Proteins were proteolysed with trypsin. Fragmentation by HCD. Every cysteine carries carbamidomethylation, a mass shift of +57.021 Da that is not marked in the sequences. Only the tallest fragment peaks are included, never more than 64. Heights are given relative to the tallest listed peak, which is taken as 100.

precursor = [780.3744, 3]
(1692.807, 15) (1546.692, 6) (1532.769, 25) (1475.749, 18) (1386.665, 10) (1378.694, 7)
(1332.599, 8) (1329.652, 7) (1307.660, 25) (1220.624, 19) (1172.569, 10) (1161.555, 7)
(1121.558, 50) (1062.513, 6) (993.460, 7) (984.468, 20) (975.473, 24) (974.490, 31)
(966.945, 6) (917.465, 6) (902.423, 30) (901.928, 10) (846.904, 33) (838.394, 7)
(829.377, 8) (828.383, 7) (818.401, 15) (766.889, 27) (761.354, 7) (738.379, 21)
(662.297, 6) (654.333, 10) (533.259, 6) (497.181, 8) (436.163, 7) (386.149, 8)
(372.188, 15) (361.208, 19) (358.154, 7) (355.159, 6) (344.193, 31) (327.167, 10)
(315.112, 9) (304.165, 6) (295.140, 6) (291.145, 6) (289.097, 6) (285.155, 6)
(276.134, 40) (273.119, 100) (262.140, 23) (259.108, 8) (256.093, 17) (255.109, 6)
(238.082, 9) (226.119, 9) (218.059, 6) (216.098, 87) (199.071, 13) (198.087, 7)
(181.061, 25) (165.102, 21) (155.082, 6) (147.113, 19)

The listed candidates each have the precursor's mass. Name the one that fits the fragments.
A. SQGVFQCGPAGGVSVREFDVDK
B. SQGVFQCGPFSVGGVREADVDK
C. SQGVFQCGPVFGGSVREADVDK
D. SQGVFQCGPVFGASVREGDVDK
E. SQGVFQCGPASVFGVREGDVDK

Candidate E: SQGVFQCGPASVFGVREGDVDK.

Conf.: 99%
Fragment annotation: 147.113 = y1, 155.082 = internal GP, 198.087 = b2-H2O, 199.071 = b2-NH3, 216.098 = b2, 218.059 = internal CG, 226.119 = internal GPA, 255.109 = b3-H2O, 256.093 = b3-NH3, 262.140 = y2, 273.119 = b3, 276.134 = internal FQ, 285.155 = internal QGV, 289.097 = internal QC, 304.165 = internal GVF, 315.112 = internal CGP, 344.193 = a4, 355.159 = b4-NH3, 361.208 = y3, 372.188 = b4, 386.149 = internal CGPA, 436.163 = internal FQC, 533.259 = y5, 654.333 = y12 2+, 662.297 = y6, 738.379 = y14 2+, 766.889 = y15 2+, 818.401 = y7, 838.394 = y16-NH3 2+, 846.904 = y16 2+, 901.928 = y17-H2O 2+, 902.423 = y17-NH3 2+, 917.465 = y8, 974.490 = y9, 984.468 = y18 2+, 1062.513 = y20 2+, 1121.558 = y10, 1220.624 = y11, 1307.660 = y12, 1378.694 = y13, 1475.749 = y14, 1532.769 = y15, 1692.807 = y16